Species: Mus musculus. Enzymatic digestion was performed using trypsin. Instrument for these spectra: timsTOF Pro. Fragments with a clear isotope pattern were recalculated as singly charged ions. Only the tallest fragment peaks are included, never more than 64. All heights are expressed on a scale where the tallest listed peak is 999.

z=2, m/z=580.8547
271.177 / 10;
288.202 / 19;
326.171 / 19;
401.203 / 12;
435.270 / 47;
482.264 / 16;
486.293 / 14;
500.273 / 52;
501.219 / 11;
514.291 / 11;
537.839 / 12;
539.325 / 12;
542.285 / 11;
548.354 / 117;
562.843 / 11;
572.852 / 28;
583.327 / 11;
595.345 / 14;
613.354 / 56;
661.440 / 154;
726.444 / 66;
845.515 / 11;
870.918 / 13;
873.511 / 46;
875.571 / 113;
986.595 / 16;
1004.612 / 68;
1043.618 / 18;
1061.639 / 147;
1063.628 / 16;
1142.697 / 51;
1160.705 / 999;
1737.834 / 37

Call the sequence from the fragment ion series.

A neutral mass of 1159.695 Da follows from the precursor at m/z 580.8547 with charge 2+.

y-ion ladder, read starting at the C-terminus, from H2O plus a proton (19.018):
y2 288.202: +269.184 = perhaps L/I + R (order unknown)
y3 435.270: +147.068 = F
y4 548.354: +113.084 = L/I
y5 661.440: +113.086 = L/I
y(n) 875.571: +214.131 = perhaps L/I + T (order unknown)
y(n) 1004.612: +129.041 = E
y(n) 1061.639: +57.027 = G
Remainder from the last y ion to MH+: 99.06 = V

b ladder as read from the N-terminus, with a proton (1.007) as the base:
b(n) 500.273: +499.266 = an open gap
b(n) 613.354: +113.081 = L/I
b(n) 726.444: +113.090 = L/I
b(n) 873.511: +147.067 = F
b(n) 986.595: +113.084 = L/I
Step from the final b ion to the whole peptide (MH+ - H2O): 156.10 = R

That gives VGE(214.131 Da)LLFLR; these steps do not settle the rest. Each L may be isoleucine.

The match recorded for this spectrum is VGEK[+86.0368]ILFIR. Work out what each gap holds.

214.131 = K[+86.0368] (calculated 214.132)
The whole peptide comes to 1159.696 Da, against 1159.695 measured.

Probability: 90%
Interpreted peaks:
1160.71 → precursor
661.44 → y5
1061.64 → y8
548.35 → y4
875.57 → y6
1004.61 → y7
726.44 → b6
613.35 → b5
500.27 → b4
435.27 → y3
873.51 → b7
288.20 → y2
1043.62 → y8-H2O
482.26 → b4-H2O
986.60 → b8
595.35 → b5-H2O
401.20 → internal GEK[+86.0368]
845.52 → a7
514.29 → internal GEK[+86.0368]I
271.18 → y2-NH3